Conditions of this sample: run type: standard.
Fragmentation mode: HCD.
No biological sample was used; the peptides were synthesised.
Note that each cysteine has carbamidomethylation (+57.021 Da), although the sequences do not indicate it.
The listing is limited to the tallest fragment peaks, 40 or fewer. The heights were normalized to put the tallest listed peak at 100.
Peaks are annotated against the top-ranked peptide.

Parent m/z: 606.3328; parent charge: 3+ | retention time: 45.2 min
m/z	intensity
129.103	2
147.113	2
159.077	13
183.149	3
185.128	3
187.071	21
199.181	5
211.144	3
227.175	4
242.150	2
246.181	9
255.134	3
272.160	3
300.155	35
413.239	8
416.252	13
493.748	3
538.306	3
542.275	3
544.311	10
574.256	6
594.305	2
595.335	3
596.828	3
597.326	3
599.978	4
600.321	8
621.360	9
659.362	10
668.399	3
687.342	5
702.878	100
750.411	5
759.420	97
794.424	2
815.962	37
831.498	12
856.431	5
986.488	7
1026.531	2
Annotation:
129.103 → y1-H2O
147.113 → y1
159.077 → a2
183.149 → int. PI-CO
185.128 → int. AL
187.071 → b2
199.181 → int. LL-CO
211.144 → int. PI
227.175 → int. LL
246.181 → y2
272.160 → a3
300.155 → b3
413.239 → b4
416.252 → y7^2
493.748 → b9^2
542.275 → b10^2
544.311 → y14^3
595.335 → y10^2
621.360 → y5
659.362 → y11^2
702.878 → y12^2
750.411 → y13-H2O^2
759.420 → y13^2
815.962 → y14^2
831.498 → y7
986.488 → b9
Plausible peptides:
- DALLSQRSDPIFLDVK - 99%
Elemental formula: C81H133N21O26
Matched intensity: 89%
Residues whose order the peaks leave open: D1-A2, R7-D9, F12-D14